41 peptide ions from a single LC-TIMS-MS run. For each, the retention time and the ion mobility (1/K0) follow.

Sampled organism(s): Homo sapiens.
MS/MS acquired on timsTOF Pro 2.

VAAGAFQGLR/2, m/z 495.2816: 49.7 min, 1/K0 0.834
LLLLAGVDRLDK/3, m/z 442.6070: 72.6 min, 1/K0 0.821
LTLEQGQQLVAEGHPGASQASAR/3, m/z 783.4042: 57.7 min, 1/K0 1.093
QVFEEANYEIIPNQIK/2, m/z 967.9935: 76.9 min, 1/K0 1.165
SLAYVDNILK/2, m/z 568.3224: 71.8 min, 1/K0 0.925
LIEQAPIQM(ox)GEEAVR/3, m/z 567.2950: 57.5 min, 1/K0 0.870
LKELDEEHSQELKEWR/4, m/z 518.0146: 45.6 min, 1/K0 0.890
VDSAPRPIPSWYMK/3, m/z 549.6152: 61.4 min, 1/K0 0.828
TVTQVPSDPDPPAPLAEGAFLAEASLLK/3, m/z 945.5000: 102.5 min, 1/K0 1.146
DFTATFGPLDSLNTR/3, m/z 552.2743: 81.7 min, 1/K0 0.884
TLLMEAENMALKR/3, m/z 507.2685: 70.1 min, 1/K0 0.849
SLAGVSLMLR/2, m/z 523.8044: 72.2 min, 1/K0 0.885
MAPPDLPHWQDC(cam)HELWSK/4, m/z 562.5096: 71.8 min, 1/K0 0.875
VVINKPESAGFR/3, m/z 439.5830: 40.6 min, 1/K0 0.831
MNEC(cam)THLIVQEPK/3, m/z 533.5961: 45.8 min, 1/K0 0.900
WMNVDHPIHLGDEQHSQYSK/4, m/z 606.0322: 52.7 min, 1/K0 0.926
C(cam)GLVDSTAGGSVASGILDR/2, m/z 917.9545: 72.6 min, 1/K0 1.148
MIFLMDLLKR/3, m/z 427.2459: 90.9 min, 1/K0 0.771
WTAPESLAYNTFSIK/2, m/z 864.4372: 82.0 min, 1/K0 1.119
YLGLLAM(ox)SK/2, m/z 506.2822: 59.0 min, 1/K0 0.877
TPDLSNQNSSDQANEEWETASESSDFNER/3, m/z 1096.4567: 64.5 min, 1/K0 1.052
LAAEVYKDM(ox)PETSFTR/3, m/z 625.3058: 54.1 min, 1/K0 0.907
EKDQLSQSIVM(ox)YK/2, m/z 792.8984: 48.8 min, 1/K0 1.070
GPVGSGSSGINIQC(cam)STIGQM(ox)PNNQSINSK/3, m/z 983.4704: 59.8 min, 1/K0 1.033
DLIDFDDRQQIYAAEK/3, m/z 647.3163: 70.4 min, 1/K0 0.868
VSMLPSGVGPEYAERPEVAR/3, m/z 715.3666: 64.2 min, 1/K0 1.006
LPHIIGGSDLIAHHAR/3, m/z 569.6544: 52.5 min, 1/K0 0.891
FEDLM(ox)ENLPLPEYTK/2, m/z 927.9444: 79.3 min, 1/K0 1.152
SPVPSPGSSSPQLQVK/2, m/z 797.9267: 53.6 min, 1/K0 1.115
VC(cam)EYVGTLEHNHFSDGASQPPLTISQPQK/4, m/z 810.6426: 66.2 min, 1/K0 1.066
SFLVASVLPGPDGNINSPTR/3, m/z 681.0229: 83.7 min, 1/K0 0.859
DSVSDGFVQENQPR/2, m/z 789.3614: 50.5 min, 1/K0 1.044
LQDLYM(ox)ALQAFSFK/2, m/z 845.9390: 97.8 min, 1/K0 1.104
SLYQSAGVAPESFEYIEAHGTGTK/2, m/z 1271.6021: 72.4 min, 1/K0 1.325
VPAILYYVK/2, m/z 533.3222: 73.2 min, 1/K0 0.907
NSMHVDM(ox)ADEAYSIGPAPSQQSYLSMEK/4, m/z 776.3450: 68.2 min, 1/K0 1.027
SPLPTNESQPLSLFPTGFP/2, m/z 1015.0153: 103.5 min, 1/K0 1.200
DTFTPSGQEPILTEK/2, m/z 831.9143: 62.8 min, 1/K0 1.084
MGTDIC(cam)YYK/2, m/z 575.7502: 48.9 min, 1/K0 0.918
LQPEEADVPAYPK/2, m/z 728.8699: 54.6 min, 1/K0 1.080
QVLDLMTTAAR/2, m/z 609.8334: 65.2 min, 1/K0 0.930